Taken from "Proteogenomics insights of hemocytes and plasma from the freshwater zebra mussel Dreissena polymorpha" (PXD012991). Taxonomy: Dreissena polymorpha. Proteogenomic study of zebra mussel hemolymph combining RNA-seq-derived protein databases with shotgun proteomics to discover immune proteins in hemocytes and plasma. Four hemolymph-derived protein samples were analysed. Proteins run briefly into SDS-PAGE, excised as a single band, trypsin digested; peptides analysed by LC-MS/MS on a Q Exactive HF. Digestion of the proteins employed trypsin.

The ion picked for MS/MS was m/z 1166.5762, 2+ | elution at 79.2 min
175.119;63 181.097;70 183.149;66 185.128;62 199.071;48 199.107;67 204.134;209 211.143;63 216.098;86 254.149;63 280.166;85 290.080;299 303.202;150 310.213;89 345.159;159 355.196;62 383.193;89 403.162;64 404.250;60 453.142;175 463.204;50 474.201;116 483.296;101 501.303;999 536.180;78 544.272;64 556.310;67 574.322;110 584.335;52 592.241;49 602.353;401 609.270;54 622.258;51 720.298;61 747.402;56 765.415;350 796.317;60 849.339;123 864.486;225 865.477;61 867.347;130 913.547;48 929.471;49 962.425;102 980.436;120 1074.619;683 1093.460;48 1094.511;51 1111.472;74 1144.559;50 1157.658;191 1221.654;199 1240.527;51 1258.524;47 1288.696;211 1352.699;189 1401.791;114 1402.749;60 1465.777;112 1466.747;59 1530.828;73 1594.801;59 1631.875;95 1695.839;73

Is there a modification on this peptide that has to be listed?
Yes, the peptide is modified: carbamidomethylation on C3 and oxidation on M10.

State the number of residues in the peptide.
20 residues long.

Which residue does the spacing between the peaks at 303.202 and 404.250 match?
The step is 101.048; threonine (T) has residue mass 101.048 and matches it.

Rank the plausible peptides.
ALC(+57.02)EYTELMM(+15.99)PIVYTPTVGK (90%)

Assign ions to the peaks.
internal-TP-H2O at 181.097; internal-PI-CO at 183.149; b2 at 185.128; internal-TP at 199.107; y2 at 204.134; internal-PI at 211.143; internal-C(+57.02)E at 290.080; y3 at 303.202; internal-PIV at 310.213; b3 at 345.159; internal-PTVG at 355.196; internal-LC(+57.02)E at 403.162; y4 at 404.250; internal-C(+57.02)EY at 453.142; b4 at 474.201; y5-H2O at 483.296; y5 at 501.303; internal-PIVYT at 574.322; y6-H2O at 584.335; y6 at 602.353; b6-H2O at 720.298; y7-H2O at 747.402; y7 at 765.415; b7-H2O at 849.339; y8 at 864.486; b7 at 867.347; b8-H2O at 962.425; b8 at 980.436; y10 at 1074.619; b9-H2O at 1093.460; b9 at 1111.472; y11-CH4SO at 1157.658; y11 at 1221.654; b10 at 1258.524; y12-CH4SO at 1288.696; y12 at 1352.699; y13 at 1465.777; y14-CH4SO at 1530.828; y15-CH4SO at 1631.875

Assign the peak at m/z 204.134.
That's y2 at m/z 204.134, in other words the last 2 residues (GK), charge 1+.

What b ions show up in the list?
b2, b3, b4, b7, b8, b9 and b10.

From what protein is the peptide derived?
Malic enzyme N-terminal domain-containing protein (DPMN_050876, A0A9D4CID9), residues 52 to 71.

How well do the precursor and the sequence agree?
The deviation from the calculated m/z of 1166.5673 is +7.6 ppm.